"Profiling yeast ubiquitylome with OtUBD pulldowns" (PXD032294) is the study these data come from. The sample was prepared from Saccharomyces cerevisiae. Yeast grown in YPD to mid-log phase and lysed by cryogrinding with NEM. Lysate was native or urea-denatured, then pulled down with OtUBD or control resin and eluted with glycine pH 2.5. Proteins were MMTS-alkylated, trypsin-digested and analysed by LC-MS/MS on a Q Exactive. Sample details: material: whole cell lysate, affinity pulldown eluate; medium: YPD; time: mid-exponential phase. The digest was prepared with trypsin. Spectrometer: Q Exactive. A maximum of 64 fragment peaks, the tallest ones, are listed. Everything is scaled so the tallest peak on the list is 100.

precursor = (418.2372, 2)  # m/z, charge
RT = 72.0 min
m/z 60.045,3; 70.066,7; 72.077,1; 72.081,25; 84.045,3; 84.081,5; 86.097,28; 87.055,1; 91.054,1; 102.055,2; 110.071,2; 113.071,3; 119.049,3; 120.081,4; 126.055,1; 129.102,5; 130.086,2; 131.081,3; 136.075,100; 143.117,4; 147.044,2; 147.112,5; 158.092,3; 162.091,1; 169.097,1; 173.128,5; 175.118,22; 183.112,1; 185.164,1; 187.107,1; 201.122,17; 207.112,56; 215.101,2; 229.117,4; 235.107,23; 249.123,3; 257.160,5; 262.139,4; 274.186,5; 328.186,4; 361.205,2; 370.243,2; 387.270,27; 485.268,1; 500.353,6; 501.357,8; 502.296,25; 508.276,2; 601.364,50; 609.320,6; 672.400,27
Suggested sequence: YAVDLVR - almost certain, 99%
PTMs: none | Precursor error: -0.1 ppm | Share of listed intensity explained: 81% | Cleavages seen: 6 of 6 | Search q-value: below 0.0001 | Protein: Methylenetetrahydrofolate reductase 1 (MET12, P46151) | Species: Saccharomyces cerevisiae | Order not fixed by the main ion series: none
Interpreted peaks:
  175.118 y1 +R
  274.186 y2 +V
  387.270 y3 +L
  502.296 y4 +D
  601.364 y5 +V
  672.400 y6 +A
  235.107 b2 +YA
  158.092 y1-NH3
  257.160 y2-NH3
  370.243 y3-NH3
  485.268 y4-NH3
  207.112 a2
  187.107 int VD-CO
  201.122 int DL-CO
  215.101 int VD
  229.117 int DL
  328.186 int VDL
  72.081 immonium V
  86.097 immonium L/I
  136.075 immonium Y